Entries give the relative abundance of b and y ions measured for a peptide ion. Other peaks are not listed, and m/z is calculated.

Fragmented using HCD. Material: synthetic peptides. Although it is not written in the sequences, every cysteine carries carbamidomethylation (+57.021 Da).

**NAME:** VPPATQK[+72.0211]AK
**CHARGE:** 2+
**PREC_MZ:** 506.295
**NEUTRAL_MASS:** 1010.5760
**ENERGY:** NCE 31
| m/z | Intensity | Ion |
| --- | --- | --- |
| 147.113 | 76 | y(1) |
| 197.128 | 337 | b(2) |
| 218.150 | 25 | y(2) |
| 294.181 | 7 | b(3) |
| 408.235 | 188 | y(7)(2+) |
| 418.266 | 59 | y(3) |
| 456.761 | 1000 | y(8)(2+) |
| 546.325 | 18 | y(4) |
| 594.325 | 14 | b(6) |
| 647.372 | 23 | y(5) |
| 718.409 | 28 | y(6) |
| 815.462 | 783 | y(7) |
| 912.515 | 51 | y(8) |
//

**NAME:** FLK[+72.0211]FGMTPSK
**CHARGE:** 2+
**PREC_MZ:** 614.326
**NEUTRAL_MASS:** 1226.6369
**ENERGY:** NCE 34
| m/z | Intensity | Ion |
| --- | --- | --- |
| 147.113 | 105 | y(1) |
| 234.145 | 137 | y(2) |
| 261.160 | 155 | b(2) |
| 331.198 | 1000 | y(3) |
| 432.245 | 243 | y(4) |
| 461.276 | 395 | b(3) |
| 484.250 | 103 | y(8)(2+) |
| 497.757 | 6 | b(8)(2+) |
| 540.792 | 20 | y(9)(2+) |
| 563.286 | 55 | y(5) |
| 608.344 | 10 | b(4) |
| 620.307 | 566 | y(6) |
| 767.376 | 892 | y(7) |
| 897.454 | 9 | b(7) |
| 967.492 | 694 | y(8) |
| 994.507 | 12 | b(8) |
| 1080.576 | 82 | y(9) |
//

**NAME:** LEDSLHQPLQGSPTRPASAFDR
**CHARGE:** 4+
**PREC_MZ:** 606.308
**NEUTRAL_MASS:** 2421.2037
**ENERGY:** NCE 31
| m/z | Intensity | Ion |
| --- | --- | --- |
| 175.119 | 441 | y(1) |
| 243.134 | 420 | b(2) |
| 290.146 | 23 | y(2) |
| 358.161 | 85 | b(3) |
| 373.196 | 66 | y(10)(3+) |
| 382.190 | 17 | y(7)(2+) |
| 402.207 | 28 | y(11)(3+) |
| 412.201 | 110 | b(7)(2+) |
| 437.214 | 20 | y(3) |
| 460.727 | 31 | b(8)(2+) |
| 508.251 | 8 | y(4) |
| 517.269 | 35 | b(9)(2+) |
| 533.946 | 14 | y(15)(3+) |
| 559.291 | 267 | y(10)(2+) |
| 595.283 | 22 | y(5) |
| 602.807 | 64 | y(11)(2+) |
| 609.809 | 20 | b(11)(2+) |
| 622.319 | 145 | y(17)(3+) |
| 631.318 | 655 | y(12)(2+) |
| 660.013 | 41 | y(18)(3+) |
| 689.024 | 81 | y(19)(3+) |
| 695.336 | 529 | b(6) |
| 695.347 | 529 | y(13)(2+) |
| 727.366 | 291 | y(20)(3+) |
| 751.889 | 61 | y(14)(2+) |
| 763.373 | 31 | y(7) |
| 770.380 | 322 | y(21)(3+) |
| 800.416 | 1000 | y(15)(2+) |
| 823.394 | 135 | b(7) |
| 864.445 | 218 | y(16)(2+) |
| 919.474 | 33 | y(8) |
| 920.447 | 47 | b(8) |
| 932.974 | 102 | y(17)(2+) |
| 1033.032 | 7 | y(19)(2+) |
| 1033.531 | 73 | b(9) |
| 1161.590 | 11 | b(10) |
//

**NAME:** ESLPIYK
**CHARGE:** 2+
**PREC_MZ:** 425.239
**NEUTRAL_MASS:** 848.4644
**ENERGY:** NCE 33
| m/z | Intensity | Ion |
| --- | --- | --- |
| 147.113 | 346 | y(1) |
| 217.082 | 62 | b(2) |
| 260.660 | 369 | y(4)(2+) |
| 310.176 | 1000 | y(2) |
| 317.202 | 14 | y(5)(2+) |
| 423.260 | 206 | y(3) |
| 520.313 | 831 | y(4) |
| 633.397 | 74 | y(5) |
| 720.429 | 25 | y(6) |
//

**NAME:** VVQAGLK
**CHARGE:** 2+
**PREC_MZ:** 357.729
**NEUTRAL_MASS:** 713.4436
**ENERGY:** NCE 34
| m/z | Intensity | Ion |
| --- | --- | --- |
| 147.113 | 121 | y(1) |
| 199.144 | 120 | b(2) |
| 260.197 | 78 | y(2) |
| 317.218 | 11 | y(3) |
| 516.314 | 1000 | y(5) |
| 615.382 | 418 | y(6) |
//

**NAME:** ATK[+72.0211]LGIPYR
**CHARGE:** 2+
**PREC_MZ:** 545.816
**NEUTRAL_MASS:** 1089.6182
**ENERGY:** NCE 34
| m/z | Intensity | Ion |
| --- | --- | --- |
| 173.092 | 70 | b(2) |
| 175.119 | 299 | y(1) |
| 303.174 | 11 | y(5)(2+) |
| 338.182 | 20 | y(2) |
| 373.208 | 118 | b(3) |
| 435.235 | 471 | y(3) |
| 459.774 | 18 | y(7)(2+) |
| 486.292 | 10 | b(4) |
| 510.298 | 9 | y(8)(2+) |
| 543.314 | 20 | b(5) |
| 548.319 | 68 | y(4) |
| 605.341 | 1000 | y(5) |
| 718.425 | 771 | y(6) |
| 918.541 | 272 | y(7) |
| 1019.588 | 14 | y(8) |
//

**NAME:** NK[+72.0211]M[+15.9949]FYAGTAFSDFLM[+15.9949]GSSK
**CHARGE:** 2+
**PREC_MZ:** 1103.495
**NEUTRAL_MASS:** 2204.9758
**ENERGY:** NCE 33
| m/z | Intensity | Ion |
| --- | --- | --- |
| 147.113 | 1000 | y(1) |
| 315.166 | 633 | b(2) |
| 462.202 | 675 | b(3) |
| 609.270 | 325 | b(4) |
| 772.333 | 110 | b(5) |
| 1001.440 | 77 | b(8) |
| 1072.477 | 463 | b(9) |
//

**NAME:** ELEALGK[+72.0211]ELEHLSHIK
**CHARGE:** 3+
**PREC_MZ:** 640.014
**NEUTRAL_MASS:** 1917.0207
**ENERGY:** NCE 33
| m/z | Intensity | Ion |
| --- | --- | --- |
| 147.113 | 141 | y(1) |
| 243.134 | 253 | b(2) |
| 260.197 | 168 | y(2) |
| 367.719 | 20 | y(6)(2+) |
| 372.177 | 68 | b(3) |
| 397.256 | 112 | y(3) |
| 432.240 | 22 | y(7)(2+) |
| 443.214 | 47 | b(4) |
| 484.288 | 246 | y(4) |
| 488.782 | 22 | y(8)(2+) |
| 553.304 | 100 | y(9)(2+) |
| 597.372 | 118 | y(5) |
| 653.362 | 150 | y(10)(2+) |
| 681.872 | 1000 | y(11)(2+) |
| 734.431 | 261 | y(6) |
| 738.414 | 387 | y(12)(2+) |
| 773.933 | 308 | y(13)(2+) |
| 838.454 | 205 | y(14)(2+) |
| 863.473 | 210 | y(7) |
| 976.557 | 217 | y(8) |
| 1105.600 | 249 | y(9) |
| 1305.716 | 22 | y(10) |
| 1362.738 | 74 | y(11) |
//

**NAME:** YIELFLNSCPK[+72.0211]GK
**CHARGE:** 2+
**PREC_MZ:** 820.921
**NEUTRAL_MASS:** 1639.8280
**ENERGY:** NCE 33
| m/z | Intensity | Ion |
| --- | --- | --- |
| 147.113 | 68 | y(1) |
| 204.134 | 113 | y(2) |
| 277.155 | 556 | b(2) |
| 404.250 | 86 | y(3) |
| 406.197 | 503 | b(3) |
| 501.303 | 1000 | y(4) |
| 519.281 | 144 | b(4) |
| 666.350 | 61 | b(5) |
//

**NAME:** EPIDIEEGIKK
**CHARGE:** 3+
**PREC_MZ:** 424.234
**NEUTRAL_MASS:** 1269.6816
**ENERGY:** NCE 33
| m/z | Intensity | Ion |
| --- | --- | --- |
| 147.113 | 284 | y(1) |
| 275.208 | 442 | y(2) |
| 352.203 | 26 | y(6)(2+) |
| 388.292 | 51 | y(3) |
| 408.745 | 142 | y(7)(2+) |
| 445.313 | 397 | y(4) |
| 455.214 | 28 | b(4) |
| 466.258 | 189 | y(8)(2+) |
| 522.800 | 51 | y(9)(2+) |
| 568.298 | 41 | b(5) |
| 574.356 | 498 | y(5) |
| 703.398 | 1000 | y(6) |
| 816.483 | 221 | y(7) |
| 931.509 | 349 | y(8) |
//

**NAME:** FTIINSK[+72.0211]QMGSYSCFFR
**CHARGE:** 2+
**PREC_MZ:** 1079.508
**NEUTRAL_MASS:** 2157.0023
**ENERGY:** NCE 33
| m/z | Intensity | Ion |
| --- | --- | --- |
| 175.119 | 1000 | y(1) |
| 249.123 | 986 | b(2) |
| 322.187 | 255 | y(2) |
| 362.207 | 284 | b(3) |
| 469.256 | 225 | y(3) |
| 1023.435 | 335 | y(8) |
//

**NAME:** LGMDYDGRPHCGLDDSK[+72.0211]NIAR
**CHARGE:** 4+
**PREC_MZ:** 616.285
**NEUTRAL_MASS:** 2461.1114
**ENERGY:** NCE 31
| m/z | Intensity | Ion |
| --- | --- | --- |
| 171.113 | 336 | b(2) |
| 175.119 | 565 | y(1) |
| 246.156 | 771 | y(2) |
| 337.203 | 73 | y(5)(2+) |
| 359.240 | 339 | y(3) |
| 380.719 | 16 | y(6)(2+) |
| 417.180 | 318 | b(4) |
| 473.283 | 1000 | y(4) |
| 503.227 | 82 | b(9)(2+) |
| 571.756 | 49 | b(10)(2+) |
| 628.299 | 127 | y(16)(3+) |
| 673.399 | 351 | y(5) |
| 760.431 | 207 | y(6) |
| 783.683 | 421 | y(20)(3+) |
| 855.921 | 91 | y(14)(2+) |
| 884.431 | 20 | y(15)(2+) |
| 1103.569 | 24 | y(9) |
| 1142.505 | 35 | b(10) |
//